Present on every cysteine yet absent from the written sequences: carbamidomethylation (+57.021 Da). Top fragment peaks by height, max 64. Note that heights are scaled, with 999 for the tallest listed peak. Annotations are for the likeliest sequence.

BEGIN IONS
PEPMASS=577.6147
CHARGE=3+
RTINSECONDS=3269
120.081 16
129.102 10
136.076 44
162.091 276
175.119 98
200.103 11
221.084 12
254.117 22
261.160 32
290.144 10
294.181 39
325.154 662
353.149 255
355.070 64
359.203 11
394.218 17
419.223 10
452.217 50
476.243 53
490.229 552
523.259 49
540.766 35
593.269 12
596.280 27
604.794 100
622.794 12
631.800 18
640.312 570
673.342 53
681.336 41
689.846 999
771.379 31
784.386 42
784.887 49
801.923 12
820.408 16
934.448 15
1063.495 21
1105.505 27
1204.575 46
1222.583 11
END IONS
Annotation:
- y1 +R, 175.12
- y2 +D, 290.14
- y6++, 419.22
- y7++ +N, 476.24
- y8++ +E, 540.77
- y9++ +Q, 604.79
- y10++ +A, 640.31
- y11++ +V, 689.85
- y12++ +Y, 771.38
- b2 +[+26.0157]-YY, 353.15
- b3 +V, 452.22
- b4 +A, 523.26
- y5-NH3, 673.34
- y6-NH3, 820.41
- y7-NH3, 934.45
- y8-NH3, 1063.50
- y9-NH3++, 596.28
- y10-NH3++, 631.80
- y11-NH3++, 681.34
- a1, 162.09
- a2, 325.15
- internal AQ, 200.10
- immonium F, 120.08
- immonium Y, 136.08
ID: [+26.0157]-YYVAQENFPFRDR (high)
PTMs: an acetaldehyde adduct on the N-terminus
Theoretical neutral mass: 1729.8213 Da
Share of listed intensity explained: 78%
Bond coverage: 9 of 12
Source protein: Condensin complex subunit 1 (dpy-28, Q9U2M1)
Residues: 590-602
Organism: Caenorhabditis elegans

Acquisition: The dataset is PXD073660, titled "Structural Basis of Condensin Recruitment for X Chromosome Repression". Organism: Caenorhabditis elegans. The sample: treatment: BS3 cross-linking; dose: 0.5 mM BS3; extract: in-gel trypsin digest of cross-linked bands. Digestion enzyme: trypsin. Data acquired on Orbitrap Ascend.